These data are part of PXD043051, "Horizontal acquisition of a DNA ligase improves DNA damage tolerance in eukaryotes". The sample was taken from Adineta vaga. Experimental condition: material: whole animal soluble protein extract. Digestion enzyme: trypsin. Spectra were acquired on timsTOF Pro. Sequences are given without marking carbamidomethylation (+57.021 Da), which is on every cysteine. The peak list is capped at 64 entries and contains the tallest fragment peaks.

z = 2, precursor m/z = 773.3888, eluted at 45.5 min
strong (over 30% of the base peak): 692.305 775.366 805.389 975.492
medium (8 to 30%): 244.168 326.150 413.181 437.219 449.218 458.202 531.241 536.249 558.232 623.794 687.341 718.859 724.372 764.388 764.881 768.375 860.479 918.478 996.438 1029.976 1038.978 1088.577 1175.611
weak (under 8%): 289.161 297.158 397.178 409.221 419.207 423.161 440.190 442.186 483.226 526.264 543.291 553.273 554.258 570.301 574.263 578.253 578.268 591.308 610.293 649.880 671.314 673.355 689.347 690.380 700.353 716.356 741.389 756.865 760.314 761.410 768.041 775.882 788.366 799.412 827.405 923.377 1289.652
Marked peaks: -
Putative peptide: no reliable match
Observed mass: 1544.763 Da